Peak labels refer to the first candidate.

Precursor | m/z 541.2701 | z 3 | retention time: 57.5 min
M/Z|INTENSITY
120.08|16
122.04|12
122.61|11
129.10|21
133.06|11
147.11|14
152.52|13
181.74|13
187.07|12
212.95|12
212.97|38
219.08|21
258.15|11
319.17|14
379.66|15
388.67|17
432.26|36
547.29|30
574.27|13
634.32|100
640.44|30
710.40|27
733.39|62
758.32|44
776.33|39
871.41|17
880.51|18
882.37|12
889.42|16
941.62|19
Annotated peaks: 319.17 is y3 +SGR | 432.26 is y4 +I | 547.29 is y5 +D | 634.32 is y6 +S | 733.39 is y7 +V | 574.27 is b5 | 776.33 is b7 +DS | 388.67 is b7++ | 889.42 is b8 +I | 758.32 is b7-H2O | 379.66 is b7-H2O++ | 871.41 is b8-H2O
ID: HHEAVDSIVSDISGR
Estimated probability: 99%
Monoisotopic mass: 1620.7856 Da
Intensity explained: 57%
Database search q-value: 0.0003
Stretches of unproven order: H1-V5, D6-S7, S13-R15

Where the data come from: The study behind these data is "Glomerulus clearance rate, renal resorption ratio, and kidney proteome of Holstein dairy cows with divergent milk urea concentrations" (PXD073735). Species of origin: Bos taurus. Conditions of this sample: strain: German Holstein; material: kidney cortex and medulla; medium: total mixed ration, 15% crude protein. Proteolysis was carried out with trypsin. MS/MS acquired on Q Exactive HF.